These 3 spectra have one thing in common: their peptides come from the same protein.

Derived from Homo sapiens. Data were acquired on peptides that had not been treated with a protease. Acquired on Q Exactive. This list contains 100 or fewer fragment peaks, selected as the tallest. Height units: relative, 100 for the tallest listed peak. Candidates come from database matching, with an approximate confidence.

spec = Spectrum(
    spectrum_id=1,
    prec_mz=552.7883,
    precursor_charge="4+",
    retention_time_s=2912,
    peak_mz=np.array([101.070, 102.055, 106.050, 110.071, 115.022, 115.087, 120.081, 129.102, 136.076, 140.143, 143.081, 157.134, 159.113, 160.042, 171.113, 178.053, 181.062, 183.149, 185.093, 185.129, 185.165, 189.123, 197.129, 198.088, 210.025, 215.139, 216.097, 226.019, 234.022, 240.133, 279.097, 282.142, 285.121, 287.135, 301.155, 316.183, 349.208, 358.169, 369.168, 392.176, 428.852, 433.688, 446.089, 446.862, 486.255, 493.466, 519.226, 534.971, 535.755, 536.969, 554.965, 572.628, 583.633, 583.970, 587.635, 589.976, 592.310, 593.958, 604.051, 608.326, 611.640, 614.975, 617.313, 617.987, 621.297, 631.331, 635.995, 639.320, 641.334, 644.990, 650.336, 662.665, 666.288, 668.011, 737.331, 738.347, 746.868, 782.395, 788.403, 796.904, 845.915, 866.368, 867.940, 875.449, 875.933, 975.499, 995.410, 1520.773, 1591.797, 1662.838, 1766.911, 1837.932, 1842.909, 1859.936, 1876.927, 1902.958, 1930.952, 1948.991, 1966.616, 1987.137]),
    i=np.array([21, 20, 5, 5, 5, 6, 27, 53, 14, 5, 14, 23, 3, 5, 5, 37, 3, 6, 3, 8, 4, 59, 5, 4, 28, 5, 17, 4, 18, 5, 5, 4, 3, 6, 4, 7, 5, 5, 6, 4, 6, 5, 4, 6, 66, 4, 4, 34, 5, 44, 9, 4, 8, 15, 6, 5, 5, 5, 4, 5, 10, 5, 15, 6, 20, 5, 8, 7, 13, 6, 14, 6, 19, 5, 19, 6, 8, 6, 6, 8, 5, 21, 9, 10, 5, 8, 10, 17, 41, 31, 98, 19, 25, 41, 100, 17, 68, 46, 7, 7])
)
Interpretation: KETC[Carbamidomethyl]FAEEGKKLVAASQAALG
Match probability: 99%
Also possible: nothing close
Assigned peaks: {"y2": 189.123, "y7": 617.313, "b4": 519.226, "b5": 666.288, "b6": 737.331, "b6^2+": 369.168, "b7": 866.368, "b7^2+": 433.688, "b8": 995.410, "b13": 1520.773, "b14": 1591.797, "b15": 1662.838, "b15^3+": 554.965, "b16^2+": 875.449, "b16^3+": 583.970, "b18": 1948.991, "b18^3+": 650.336, "y2-H2O": 171.113, "b2-H2O": 240.133, "b17-H2O": 1859.936, "b18-H2O": 1930.952, "internal ASQ": 287.135, "internal AASQ": 358.169, "imm Q": 101.070, "imm E": 102.055, "imm F": 120.081}

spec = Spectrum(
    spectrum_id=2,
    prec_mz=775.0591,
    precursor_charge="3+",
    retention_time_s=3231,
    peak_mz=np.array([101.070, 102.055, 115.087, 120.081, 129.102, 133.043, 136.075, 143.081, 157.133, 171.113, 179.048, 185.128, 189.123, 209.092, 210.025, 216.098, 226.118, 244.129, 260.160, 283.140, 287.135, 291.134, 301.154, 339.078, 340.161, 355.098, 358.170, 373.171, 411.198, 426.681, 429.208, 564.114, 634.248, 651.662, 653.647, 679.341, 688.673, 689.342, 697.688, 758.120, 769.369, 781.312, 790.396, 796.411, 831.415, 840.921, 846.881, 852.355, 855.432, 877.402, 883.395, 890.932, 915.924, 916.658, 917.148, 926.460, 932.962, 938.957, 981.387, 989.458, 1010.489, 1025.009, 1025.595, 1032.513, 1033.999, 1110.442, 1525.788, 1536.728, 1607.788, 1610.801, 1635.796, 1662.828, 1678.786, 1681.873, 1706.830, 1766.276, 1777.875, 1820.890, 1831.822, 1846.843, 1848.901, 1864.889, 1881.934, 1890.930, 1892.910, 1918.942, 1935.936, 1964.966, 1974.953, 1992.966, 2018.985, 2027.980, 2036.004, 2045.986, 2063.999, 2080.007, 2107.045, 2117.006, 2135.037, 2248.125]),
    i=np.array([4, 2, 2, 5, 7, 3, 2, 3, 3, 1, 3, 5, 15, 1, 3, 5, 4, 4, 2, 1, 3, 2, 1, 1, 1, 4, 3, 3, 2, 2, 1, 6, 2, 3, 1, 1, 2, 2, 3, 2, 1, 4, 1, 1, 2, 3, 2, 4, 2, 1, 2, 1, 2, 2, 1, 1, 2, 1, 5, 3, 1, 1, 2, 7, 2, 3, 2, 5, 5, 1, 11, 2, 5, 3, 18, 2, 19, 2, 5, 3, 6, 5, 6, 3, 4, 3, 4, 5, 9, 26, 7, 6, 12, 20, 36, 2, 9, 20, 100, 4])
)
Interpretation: DKETC[Carbamidomethyl]FAEEGKKLVAASQAALG
Match probability: 99%
Also possible: nothing close
Assigned peaks: {"y2": 189.123, "y3": 260.160, "b2": 244.129, "b3": 373.171, "b5": 634.248, "b6": 781.312, "b7": 852.355, "b7^2+": 426.681, "b8": 981.387, "b9": 1110.442, "b13": 1536.728, "b14": 1635.796, "b15": 1706.830, "b16": 1777.875, "b17": 1864.889, "b17^2+": 932.962, "b18": 1992.966, "b19": 2063.999, "b19^2+": 1032.513, "b20": 2135.037, "b21": 2248.125, "y2-H2O": 171.113, "b2-H2O": 226.118, "b18-H2O": 1974.953, "b19-H2O": 2045.986, "a18": 1964.966, "a19": 2036.004, "a20": 2107.045, "internal AA-CO": 115.087, "internal AA": 143.081, "internal AL-CO": 157.133, "internal AL": 185.128, "internal SQ": 216.098, "internal ASQ": 287.135, "internal AASQ": 358.170, "imm Q": 101.070, "imm E": 102.055, "imm F": 120.081, "imm C(cam)": 133.043}

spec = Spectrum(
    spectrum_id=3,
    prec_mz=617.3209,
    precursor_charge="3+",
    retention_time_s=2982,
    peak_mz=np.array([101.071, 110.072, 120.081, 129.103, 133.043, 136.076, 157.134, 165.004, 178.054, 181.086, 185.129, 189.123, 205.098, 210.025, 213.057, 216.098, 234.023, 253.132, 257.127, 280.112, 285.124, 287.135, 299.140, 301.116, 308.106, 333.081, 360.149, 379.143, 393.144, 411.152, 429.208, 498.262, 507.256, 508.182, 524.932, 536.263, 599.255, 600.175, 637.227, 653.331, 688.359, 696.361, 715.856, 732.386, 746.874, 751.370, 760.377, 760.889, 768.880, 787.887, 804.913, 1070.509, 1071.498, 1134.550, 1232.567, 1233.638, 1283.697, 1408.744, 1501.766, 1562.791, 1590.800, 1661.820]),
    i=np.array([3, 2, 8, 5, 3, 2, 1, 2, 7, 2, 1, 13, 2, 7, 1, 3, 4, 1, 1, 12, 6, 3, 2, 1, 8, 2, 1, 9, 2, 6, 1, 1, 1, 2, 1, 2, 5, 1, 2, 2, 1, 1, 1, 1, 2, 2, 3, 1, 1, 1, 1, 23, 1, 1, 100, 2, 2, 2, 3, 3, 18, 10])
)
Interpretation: C[Carbamidomethyl]FAEEGKKLVAASQAALG
Match probability: 99%
Also possible: nothing close
Assigned peaks: {"y2": 189.123, "y8": 688.359, "b2": 308.106, "b3": 379.143, "b4": 508.182, "b5": 637.227, "b11": 1233.638, "b13^2+": 696.361, "b14^2+": 760.377, "b15": 1590.800, "b16": 1661.820, "b14-H2O": 1501.766, "b14-H2O^2+": 751.370, "a1": 133.043, "a2": 280.112, "a15": 1562.791, "internal ASQ": 287.135, "imm Q": 101.071, "imm F": 120.081}

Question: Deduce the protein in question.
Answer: Albumin (ALB, P02768).

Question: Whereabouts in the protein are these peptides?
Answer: DKETCFAEEGKKLVAASQAALG (587-608), KETCFAEEGKKLVAASQAALG (588-608), CFAEEGKKLVAASQAALG (591-608).

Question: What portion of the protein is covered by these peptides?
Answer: Out of 609 residues, 22; that is 4%.